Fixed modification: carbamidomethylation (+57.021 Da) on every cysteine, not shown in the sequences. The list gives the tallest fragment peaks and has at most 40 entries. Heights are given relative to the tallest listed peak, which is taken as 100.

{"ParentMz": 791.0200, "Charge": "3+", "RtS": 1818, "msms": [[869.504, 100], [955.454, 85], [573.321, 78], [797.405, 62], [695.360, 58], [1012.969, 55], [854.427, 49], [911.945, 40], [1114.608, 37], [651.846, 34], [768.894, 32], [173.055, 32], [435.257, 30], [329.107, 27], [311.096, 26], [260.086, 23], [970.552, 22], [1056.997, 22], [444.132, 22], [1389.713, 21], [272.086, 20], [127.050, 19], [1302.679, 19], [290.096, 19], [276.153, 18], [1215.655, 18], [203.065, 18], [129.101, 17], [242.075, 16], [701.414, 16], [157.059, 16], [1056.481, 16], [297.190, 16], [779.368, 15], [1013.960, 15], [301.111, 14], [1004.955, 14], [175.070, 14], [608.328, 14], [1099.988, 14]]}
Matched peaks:
276.15 y2
573.32 y5
701.41 y6
869.50 y8
435.26 y8(2+)
970.55 y9
1114.61 y11
1215.66 y12
608.33 y12(2+)
1302.68 y13
651.85 y13(2+)
1389.71 y14
695.36 y14(2+)
768.89 y15(2+)
797.41 y16(2+)
854.43 y17(2+)
911.95 y18(2+)
955.45 y19(2+)
1012.97 y20(2+)
1056.48 y21(2+)
173.06 b2
260.09 b3
129.10 y1-18
242.08 b3-18
329.11 b4-18
444.13 b5-18
157.06 int(SS-18)
175.07 int(SS)
203.07 int(DS)
272.09 int(DSS-18)
290.10 int(DSS)
297.19 int(PAK)
Peptide matches:
1) GDSSDSDNGFSSTGSTPAKPTVEK (0.99)
Modifications: none
Error: -3.3 ppm
Explained intensity: 88%
From protein: m7GpppN-mRNA hydrolase (DCP2, Q8IU60)
Protein positions: 244-267
Organism: Homo sapiens
Neutral mass: 2370.038 Da

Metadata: Organism(s): Homo sapiens. Spectra were acquired by HCD fragmentation.